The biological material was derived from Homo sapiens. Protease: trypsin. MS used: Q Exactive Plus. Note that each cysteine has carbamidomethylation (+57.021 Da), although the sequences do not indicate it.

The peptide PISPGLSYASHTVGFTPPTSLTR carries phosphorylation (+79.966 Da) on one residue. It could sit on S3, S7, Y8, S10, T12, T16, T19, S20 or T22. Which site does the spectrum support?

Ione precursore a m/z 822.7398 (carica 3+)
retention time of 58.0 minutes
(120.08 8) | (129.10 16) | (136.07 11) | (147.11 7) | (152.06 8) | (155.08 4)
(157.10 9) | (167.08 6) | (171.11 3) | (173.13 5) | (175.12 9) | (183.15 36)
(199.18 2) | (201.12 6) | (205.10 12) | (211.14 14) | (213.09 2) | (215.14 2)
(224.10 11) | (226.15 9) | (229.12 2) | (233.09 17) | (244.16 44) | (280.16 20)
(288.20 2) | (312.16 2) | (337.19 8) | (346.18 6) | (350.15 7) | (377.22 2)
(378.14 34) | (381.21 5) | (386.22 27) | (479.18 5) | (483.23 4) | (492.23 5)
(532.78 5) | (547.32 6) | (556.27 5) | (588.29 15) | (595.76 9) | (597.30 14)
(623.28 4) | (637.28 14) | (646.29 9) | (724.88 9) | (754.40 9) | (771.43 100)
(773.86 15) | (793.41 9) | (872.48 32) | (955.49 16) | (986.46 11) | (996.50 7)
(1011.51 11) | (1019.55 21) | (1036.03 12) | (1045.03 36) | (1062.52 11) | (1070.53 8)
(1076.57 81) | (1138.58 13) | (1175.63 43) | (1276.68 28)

Checked against b3 at 378.14, y19 2+ at 996.50 and y20 2+ at 1045.03: S3 fits, no fit for S7. S3 accounts for b3 at 378.14, y19 2+ at 996.50 and y20 2+ at 1045.03, which Y8 cannot do. The site that agrees with b3 at 378.14, y19 2+ at 996.50 and y20 2+ at 1045.03 is S3 and not S10. Site = S3; peptide = PIS(+79.97)PGLSYASHTVGFTPPTSLTR.

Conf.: confident, 99%
Assigned peaks: immonium F (120.08) | internal-VG-CO (129.10) | internal-PG (155.08) | internal-VG (157.10) | internal-GL (171.11) | internal-LS-CO (173.13) | y1 (175.12) | a2 (183.15) | internal-LS (201.12) | b2 (211.14) | internal-LT (215.14) | b3-H3PO4 (280.16) | internal-FTP (346.18) | a3 (350.15) | b4-H3PO4 (377.22) | b3 (378.14) | y7 2+ (386.22) | b6-H3PO4 (547.32) | b11 2+ (595.76) | b12-H3PO4 2+ (597.30) | b12-H2O 2+ (637.28) | b12 2+ (646.29) | y7-NH3 (754.40) | y7 (771.43) | y8 (872.48) | b10-H3PO4 (955.49) | y19 2+ (996.50) | y9 (1019.55) | y20-H2O 2+ (1036.03) | y20 2+ (1045.03) | y10 (1076.57) | y11 (1175.63) | y12 (1276.68)